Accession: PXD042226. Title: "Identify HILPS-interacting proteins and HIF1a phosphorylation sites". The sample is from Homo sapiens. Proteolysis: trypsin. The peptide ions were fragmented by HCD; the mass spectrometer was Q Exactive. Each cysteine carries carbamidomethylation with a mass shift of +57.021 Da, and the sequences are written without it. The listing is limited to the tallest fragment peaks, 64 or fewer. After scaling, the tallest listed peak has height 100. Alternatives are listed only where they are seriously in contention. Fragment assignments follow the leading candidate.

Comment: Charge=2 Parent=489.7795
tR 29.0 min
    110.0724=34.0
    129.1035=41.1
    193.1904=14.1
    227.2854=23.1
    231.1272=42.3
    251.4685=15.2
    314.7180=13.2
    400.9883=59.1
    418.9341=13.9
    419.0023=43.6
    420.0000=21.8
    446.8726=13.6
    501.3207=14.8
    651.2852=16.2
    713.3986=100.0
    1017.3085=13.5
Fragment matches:
- 501.3207: y4
- 713.3986: y6
- 110.0724: imm(H)
Putative peptide: KHPDVVQR
Estimated confidence: probable
Runners-up: n/a
Modified residues: none
Precursor error: +3.9 ppm
Intensity explained: 31%
Bonds covered: 2 of 7
Protein match: DNA-directed RNA polymerase III subunit RPC5 (POLR3E, Q9NVU0)
Residues: 411-418
Taxon: Homo sapiens
Observed mass: 977.544 Da
Residues the ladder does not order: K1-H2, P3-D4, V5-R8